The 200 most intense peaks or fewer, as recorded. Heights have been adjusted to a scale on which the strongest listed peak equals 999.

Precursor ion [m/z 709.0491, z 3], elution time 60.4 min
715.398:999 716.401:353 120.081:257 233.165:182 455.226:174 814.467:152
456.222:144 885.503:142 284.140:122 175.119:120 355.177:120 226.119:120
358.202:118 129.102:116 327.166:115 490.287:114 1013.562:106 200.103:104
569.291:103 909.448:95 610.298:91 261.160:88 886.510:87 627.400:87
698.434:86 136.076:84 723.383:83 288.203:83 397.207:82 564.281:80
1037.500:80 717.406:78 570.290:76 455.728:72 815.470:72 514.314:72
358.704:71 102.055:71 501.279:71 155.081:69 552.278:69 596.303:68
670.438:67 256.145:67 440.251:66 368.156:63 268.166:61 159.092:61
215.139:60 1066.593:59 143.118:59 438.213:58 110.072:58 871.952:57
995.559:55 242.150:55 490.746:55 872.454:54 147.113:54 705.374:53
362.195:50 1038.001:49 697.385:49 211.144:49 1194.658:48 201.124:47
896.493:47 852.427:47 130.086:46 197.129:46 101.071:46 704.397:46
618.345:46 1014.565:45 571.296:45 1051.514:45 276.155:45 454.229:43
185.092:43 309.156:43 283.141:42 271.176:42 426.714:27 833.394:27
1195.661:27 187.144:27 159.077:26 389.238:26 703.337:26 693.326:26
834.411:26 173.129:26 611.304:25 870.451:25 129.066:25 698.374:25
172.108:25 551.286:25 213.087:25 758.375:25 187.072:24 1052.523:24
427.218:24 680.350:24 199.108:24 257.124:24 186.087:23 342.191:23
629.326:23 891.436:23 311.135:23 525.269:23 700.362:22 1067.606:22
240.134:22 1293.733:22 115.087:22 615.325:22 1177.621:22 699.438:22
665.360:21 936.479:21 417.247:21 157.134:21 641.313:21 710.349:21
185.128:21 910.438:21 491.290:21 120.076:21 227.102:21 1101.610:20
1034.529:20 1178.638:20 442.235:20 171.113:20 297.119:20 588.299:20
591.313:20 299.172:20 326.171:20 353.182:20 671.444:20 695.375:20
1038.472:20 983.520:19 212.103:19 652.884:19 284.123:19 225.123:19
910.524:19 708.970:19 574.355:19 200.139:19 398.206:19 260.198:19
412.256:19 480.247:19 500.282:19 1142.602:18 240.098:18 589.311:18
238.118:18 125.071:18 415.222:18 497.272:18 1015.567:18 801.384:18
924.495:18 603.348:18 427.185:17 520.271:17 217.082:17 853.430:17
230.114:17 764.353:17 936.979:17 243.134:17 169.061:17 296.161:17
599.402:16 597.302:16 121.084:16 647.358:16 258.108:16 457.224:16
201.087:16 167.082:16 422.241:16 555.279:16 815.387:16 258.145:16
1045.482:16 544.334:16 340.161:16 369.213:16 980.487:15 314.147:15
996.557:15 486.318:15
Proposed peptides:
- FLPWATPGLEGAAVPQTLEK (secure)
Modified residues: none
Formula: C100H153N23O28
Explained intensity: 50%
Backbone bonds with an ion: 13 of 19
Protein: Striated muscle preferentially expressed protein kinase (SPEG, Q15772)
Protein positions: 640-659
Protein's organism: Homo sapiens
Observed mass: 2124.125 Da
Residues the ladder does not order: F1-L2, P3-A5, T6-G8, G11-A12
Identified fragments: 101.071 -> imm Q, 102.055 -> imm E, 120.081 -> imm F, 121.084 -> imm F iso1, 129.102 -> y1-H2O, 130.086 -> y1-NH3, 147.113 -> y1, 159.092 -> imm W, 200.103 -> int(GAA), 233.165 -> a2, 240.098 -> int(EGA-H2O), 242.150 -> int(AAV), 258.108 -> int(EGA), 258.145 -> y2-H2O, 261.160 -> b2, 268.166 -> int(PGL), 276.155 -> y2, 299.172 -> int(GAAV), 309.156 -> int(PQT-H2O), 327.166 -> int(PQT), 355.177 -> int(PWA), 358.202 -> y6++, 358.704 -> y6++ iso1, 369.213 -> int(TPGL), 389.238 -> y3, 397.207 -> int(PGLE), 398.206 -> int(PGLE) iso1, 440.251 -> int(PQTL), 454.229 -> int(PGLEG), 456.222 -> int(PWAT), 457.224 -> int(PWAT) iso1, 490.287 -> y4, 491.290 -> y4 iso1, 525.269 -> int(PGLEGA), 569.291 -> int(PQTLE), 570.290 -> int(PQTLE) iso1, 571.296 -> int(PQTLE) iso2, 610.298 -> int(PWATPG), 611.304 -> int(PWATPG) iso1, 615.325 -> b5, 618.345 -> y5, 697.385 -> y6-H2O, 715.398 -> y6, 716.401 -> y6 iso1, 717.406 -> y6 iso2, 814.467 -> y7, 815.470 -> y7 iso1, 870.451 -> b8, 885.503 -> y8, 886.510 -> y8 iso1, 995.559 -> y10-H2O, 996.557 -> y10-H2O iso1, 1013.562 -> y10, 1014.565 -> y10 iso1, 1015.567 -> y10 iso2, 1142.602 -> y11

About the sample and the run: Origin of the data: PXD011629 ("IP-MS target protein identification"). The sample: material: SDS-PAGE gel band of immunoprecipitate; treatment: immunoprecipitation with monoclonal antibody; extract: antibody pull-down, in-gel digest. The protease here was trypsin. Fragmentation = HCD.